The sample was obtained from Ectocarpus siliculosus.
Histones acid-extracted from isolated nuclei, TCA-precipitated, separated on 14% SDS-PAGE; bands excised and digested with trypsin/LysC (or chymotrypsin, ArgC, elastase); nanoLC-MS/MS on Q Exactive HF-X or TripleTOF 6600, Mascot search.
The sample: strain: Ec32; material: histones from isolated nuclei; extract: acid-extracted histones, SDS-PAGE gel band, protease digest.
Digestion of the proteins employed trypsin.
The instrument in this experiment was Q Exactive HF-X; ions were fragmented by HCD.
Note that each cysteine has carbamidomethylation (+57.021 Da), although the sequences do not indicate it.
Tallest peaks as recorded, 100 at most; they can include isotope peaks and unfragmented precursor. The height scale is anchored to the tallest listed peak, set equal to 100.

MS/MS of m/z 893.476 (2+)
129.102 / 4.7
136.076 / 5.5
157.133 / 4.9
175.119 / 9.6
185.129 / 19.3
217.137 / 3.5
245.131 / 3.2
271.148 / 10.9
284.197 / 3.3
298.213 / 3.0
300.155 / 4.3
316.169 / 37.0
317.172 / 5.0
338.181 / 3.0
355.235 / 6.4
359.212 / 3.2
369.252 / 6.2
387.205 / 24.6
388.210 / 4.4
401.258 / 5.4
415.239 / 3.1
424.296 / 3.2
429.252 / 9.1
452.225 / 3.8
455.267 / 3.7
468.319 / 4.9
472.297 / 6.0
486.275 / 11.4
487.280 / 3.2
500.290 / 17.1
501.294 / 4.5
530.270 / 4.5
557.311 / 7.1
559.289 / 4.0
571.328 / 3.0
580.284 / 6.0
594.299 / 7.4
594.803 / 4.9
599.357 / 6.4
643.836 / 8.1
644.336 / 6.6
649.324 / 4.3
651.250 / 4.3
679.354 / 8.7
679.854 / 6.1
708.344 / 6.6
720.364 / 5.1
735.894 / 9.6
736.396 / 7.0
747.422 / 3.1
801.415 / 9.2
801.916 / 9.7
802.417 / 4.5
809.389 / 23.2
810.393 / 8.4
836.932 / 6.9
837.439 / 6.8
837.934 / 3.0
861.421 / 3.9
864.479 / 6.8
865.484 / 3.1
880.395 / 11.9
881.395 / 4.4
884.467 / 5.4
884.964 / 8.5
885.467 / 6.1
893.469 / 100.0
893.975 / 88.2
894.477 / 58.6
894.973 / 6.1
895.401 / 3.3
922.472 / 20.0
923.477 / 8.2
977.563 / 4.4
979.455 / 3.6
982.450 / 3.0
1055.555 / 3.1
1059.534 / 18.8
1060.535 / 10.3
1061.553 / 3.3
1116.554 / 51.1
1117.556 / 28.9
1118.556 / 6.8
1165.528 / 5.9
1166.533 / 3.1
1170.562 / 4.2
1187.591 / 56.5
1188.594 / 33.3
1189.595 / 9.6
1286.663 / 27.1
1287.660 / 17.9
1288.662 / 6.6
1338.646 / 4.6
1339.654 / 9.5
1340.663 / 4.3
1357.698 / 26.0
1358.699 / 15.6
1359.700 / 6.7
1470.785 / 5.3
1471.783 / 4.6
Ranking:
* IAMLAVAGHLTQQNYR (confident, 99%)
PTMs: none
Formula: C78H128N24O22S
Calculated monoisotopic mass: 1784.9356 Da
Intensity explained: 86%
Backbone bonds with an ion: 15 of 15
Protein's organism: Ectocarpus siliculosus
Measured neutral mass: 1784.937 Da
Identified fragments: 136.076 imm. Y, 157.133 a2, 175.119 y1, 185.129 b2, 217.137 ML-CO internal, 245.131 ML internal, 284.197 LAV internal, 316.169 b3, 317.172 b3 M+1, 338.181 y2, 355.235 LAVA internal, 387.205 AMLA internal, 388.210 AMLA internal M+1, 401.258 a4, 415.239 MLAV internal, 429.252 b4, 452.225 y3, 472.297 a5, 500.290 b5, 501.294 b5 M+1, 530.270 y8++, 580.284 y4, 594.299 y10++, 594.803 y10++ M+1, 599.357 b6, 643.836 y11++, 644.336 y11++ M+1, 679.354 y12++, 679.854 y12++ M+1, 708.344 y5, 735.894 y13++, 736.396 y13++ M+1, 801.415 y14++, 801.916 y14++ M+1, 802.417 y14++ M+2, 809.389 y6, 810.393 y6 M+1, 836.932 y15++, 837.439 y15++ M+1, 837.934 y15++ M+2, 864.479 b9, 865.484 b9 M+1, 884.467 precursor-H2O++, 884.964 precursor-NH3++, 885.467 precursor-NH3++ M+1, 893.469 precursor++, 893.975 precursor++ M+1, 894.477 precursor++ M+2, 894.973 precursor++ M+3, 922.472 y7, 923.477 y7 M+1, 977.563 b10, 1059.534 y8, 1060.535 y8 M+1, 1116.554 y9, 1117.556 y9 M+1, 1118.556 y9 M+2, 1170.562 y10-NH3, 1187.591 y10, 1188.594 y10 M+1, 1189.595 y10 M+2, 1286.663 y11, 1287.660 y11 M+1, 1288.662 y11 M+2, 1357.698 y12, 1358.699 y12 M+1, 1359.700 y12 M+2, 1470.785 y13, 1471.783 y13 M+1